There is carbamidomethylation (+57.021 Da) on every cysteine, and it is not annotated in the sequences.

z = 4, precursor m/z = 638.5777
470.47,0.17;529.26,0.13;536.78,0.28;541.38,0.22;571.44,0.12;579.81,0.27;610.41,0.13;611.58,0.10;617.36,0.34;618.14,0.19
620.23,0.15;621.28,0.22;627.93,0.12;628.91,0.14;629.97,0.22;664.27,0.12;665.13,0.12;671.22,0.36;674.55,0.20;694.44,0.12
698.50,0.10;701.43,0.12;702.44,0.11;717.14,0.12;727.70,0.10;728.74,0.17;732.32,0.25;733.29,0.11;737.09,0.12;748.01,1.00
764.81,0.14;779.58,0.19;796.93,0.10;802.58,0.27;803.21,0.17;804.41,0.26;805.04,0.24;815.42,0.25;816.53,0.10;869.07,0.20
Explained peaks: 470.47 (y4), 541.38 (y5), 671.22 (b18^3+), 674.55 (b13^2+), 701.43 (y6), 748.01 (b14^2+), 804.41 (b15^2+), 815.42 (y7), 816.53 (y7 isotope), 869.07 (b16^2+)
Candidates:
- IAFHEAGHAVAGWFLENCAPLLK (probable, 90%)
Chemical formula: C119H175N31O30S
Explained intensity: 37%
Bond coverage: 7 of 22
Measured neutral mass: 2550.282 Da
Residues whose order the peaks leave open: I1-W13, P20-K23

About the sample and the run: Organism: Magallana gigas. Conditions of this sample: material: gill mitochondria; extract: phosphoprotein-enriched mitochondrial proteins. The proteins were cleaved with trypsin. Fragment masses are of low resolution, good to about 0.5 m/z.